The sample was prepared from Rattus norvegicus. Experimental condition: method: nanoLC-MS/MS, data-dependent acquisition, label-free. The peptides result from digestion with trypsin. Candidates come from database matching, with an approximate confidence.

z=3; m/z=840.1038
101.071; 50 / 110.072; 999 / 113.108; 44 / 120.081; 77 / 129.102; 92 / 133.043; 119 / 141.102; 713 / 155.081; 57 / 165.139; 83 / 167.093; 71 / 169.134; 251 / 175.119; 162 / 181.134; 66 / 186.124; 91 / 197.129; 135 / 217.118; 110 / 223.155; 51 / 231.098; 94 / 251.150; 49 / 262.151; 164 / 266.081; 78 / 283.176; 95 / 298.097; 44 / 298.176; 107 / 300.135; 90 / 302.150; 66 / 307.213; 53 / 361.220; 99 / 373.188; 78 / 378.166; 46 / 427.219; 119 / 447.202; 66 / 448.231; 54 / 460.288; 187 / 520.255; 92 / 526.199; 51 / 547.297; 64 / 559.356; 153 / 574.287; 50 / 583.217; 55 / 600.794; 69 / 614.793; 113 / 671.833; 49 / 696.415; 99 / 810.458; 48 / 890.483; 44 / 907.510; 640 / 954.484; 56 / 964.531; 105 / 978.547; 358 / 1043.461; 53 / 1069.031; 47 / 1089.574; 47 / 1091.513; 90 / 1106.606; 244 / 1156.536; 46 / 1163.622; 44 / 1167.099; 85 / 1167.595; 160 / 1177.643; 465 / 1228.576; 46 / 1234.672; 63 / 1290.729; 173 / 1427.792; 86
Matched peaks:
175.119 y_1+ +R
262.151 y_2+ +S
361.220 y_3+ +V
460.288 y_4+ +V
559.356 y_5+ +V
696.415 y_6+ +H
810.458 y_7+ +N
907.510 y_8+ +P
978.547 y_9+ +A
1106.606 y_10+ +Q
1177.643 y_11+ +A
1290.729 y_12+ +L
1427.792 y_13+ +H
1069.031 y_19++
1167.099 y_21++ +PV
186.124 b_1+ +(cam)-K
283.176 b_2+ +P
1091.513 b_9+
1228.576 b_10+ +H
614.793 b_10++
890.483 y_8-NH3+
1089.574 y_10-NH3+
169.134 int. PV-CO
197.129 int. PV
223.155 int. HL-CO
231.098 int. TE
251.150 int. HL
298.097 int. C(cam)H
298.176 int. PVT
378.166 int. TEF
427.219 int. PVTE
448.231 int. PNHV
547.297 int. PNHVV
574.287 int. PVTEF
101.071 immonium Q
110.072 immonium H
120.081 immonium F
133.043 immonium C(cam)
1167.595 y_21++ iso1
Putative peptide: (cam)-KPVTEFATC(cam)HLAQAPNHVVVSR (0.80); K(cam)PVTEFATC(cam)HLAQAPNHVVVSR (0.10)
Localization is not certain.
Precursor neutral mass: 2517.290 Da